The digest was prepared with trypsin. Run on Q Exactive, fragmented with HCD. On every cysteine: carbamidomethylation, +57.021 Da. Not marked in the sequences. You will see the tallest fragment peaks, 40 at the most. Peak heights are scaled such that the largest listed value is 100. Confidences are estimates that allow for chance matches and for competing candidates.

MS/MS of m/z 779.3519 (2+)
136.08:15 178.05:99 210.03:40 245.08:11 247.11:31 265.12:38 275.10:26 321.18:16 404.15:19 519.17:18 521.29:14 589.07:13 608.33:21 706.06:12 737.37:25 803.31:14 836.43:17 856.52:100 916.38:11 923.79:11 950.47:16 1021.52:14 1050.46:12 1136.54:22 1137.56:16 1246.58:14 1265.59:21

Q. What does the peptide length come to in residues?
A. Its length is 14 residues.

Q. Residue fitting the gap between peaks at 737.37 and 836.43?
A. Between the peaks lies a gap of 99.06, matching valine (V), for which the residue mass is 99.07.

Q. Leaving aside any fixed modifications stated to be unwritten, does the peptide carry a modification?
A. Negative.

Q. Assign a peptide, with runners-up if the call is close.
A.
1. EYEDANVESSLSSK, 0.99

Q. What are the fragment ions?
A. 136.08 (immonium Y), 245.08 (int ED), 265.12 (a(2)), 275.10 (b(2)-18), 321.18 (y(3)), 404.15 (b(3)-18), 519.17 (b(4)-18), 521.29 (y(5)), 608.33 (y(6)), 737.37 (y(7)), 803.31 (b(7)-18), 836.43 (y(8)), 950.47 (y(9)), 1021.52 (y(10)), 1136.54 (y(11)), 1265.59 (y(12))